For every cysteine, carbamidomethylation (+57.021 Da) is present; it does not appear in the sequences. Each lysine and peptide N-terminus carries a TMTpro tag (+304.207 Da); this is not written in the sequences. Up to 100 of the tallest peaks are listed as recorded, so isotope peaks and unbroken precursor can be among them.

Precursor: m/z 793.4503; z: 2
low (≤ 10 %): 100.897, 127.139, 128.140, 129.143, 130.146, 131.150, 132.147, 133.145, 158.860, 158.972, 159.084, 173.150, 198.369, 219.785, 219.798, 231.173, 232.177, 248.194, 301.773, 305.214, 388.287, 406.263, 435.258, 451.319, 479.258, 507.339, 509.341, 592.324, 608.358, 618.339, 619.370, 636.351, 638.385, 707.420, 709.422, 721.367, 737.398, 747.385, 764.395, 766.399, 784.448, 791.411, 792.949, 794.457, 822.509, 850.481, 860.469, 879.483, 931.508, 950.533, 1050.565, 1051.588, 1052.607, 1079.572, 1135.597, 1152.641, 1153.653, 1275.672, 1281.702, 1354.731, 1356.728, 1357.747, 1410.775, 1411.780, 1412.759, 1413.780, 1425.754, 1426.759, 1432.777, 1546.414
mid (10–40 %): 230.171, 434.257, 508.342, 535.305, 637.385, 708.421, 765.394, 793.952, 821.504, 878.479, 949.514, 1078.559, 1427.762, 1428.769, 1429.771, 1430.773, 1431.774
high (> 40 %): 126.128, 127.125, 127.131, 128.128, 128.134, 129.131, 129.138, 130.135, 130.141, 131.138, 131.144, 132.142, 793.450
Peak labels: 451.32: y1, 508.34: y2, 637.39: y3, 708.42: y4, 821.50: y5, 1051.59: y7, 1152.64: y8, 434.26: b1, 535.31: b2, 636.35: b3, 765.39: b4, 878.48: b5, 949.51: b6, 1078.56: b7, 619.37: y3-H2O, 618.34: b3-H2O, 747.39: b4-H2O, 860.47: b5-H2O, 931.51: b6-H2O, 406.26: a1, 608.36: a3, 737.40: a4, 850.48: a5, 1050.57: a7, 784.45: precursor-H2O 2+, 793.45: precursor 2+, 305.21: tag ion, 126.13: reporter ion, 127.13: reporter ion, 127.13: reporter ion, 127.14: reporter ion, 128.13: reporter ion, 128.13: reporter ion, 128.14: reporter ion, 129.13: reporter ion, 129.14: reporter ion, 129.14: reporter ion, 130.14: reporter ion, 130.14: reporter ion, 130.15: reporter ion, 131.14: reporter ion, 131.14: reporter ion, 131.15: reporter ion, 132.14: reporter ion, 132.15: reporter ion, 133.15: reporter ion, 435.26: b1 M+1, 509.34: y2 M+1, 638.39: y3 M+1, 709.42: y4 M+1, 766.40: b4 M+1, 793.95: precursor 2+ M+1, 794.46: precursor 2+ M+2, 822.51: y5 M+1, 879.48: b5 M+1, 1079.57: b7 M+1, 1153.65: y8 M+1
Plausible peptides:
1. ETTEIAEGK (confidence 0.99)
Modified residues: only the fixed ones
Mass error: +0.3 ppm
Matched intensity: 85%
Cleavages seen: 8 of 8
Precursor neutral mass: 1584.886 Da

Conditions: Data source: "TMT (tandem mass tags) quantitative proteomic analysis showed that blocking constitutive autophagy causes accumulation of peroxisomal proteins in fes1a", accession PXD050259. Biological source: Arabidopsis thaliana. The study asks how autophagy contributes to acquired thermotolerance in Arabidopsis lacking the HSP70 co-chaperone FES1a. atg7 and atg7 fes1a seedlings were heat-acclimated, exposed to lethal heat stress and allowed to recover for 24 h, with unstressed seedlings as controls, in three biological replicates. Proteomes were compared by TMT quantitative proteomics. Experimental condition: material: seedlings; medium: MS solid medium. Digestion protease: trypsin. Fragmentation was carried out by HCD, with Q Exactive HF as the instrument.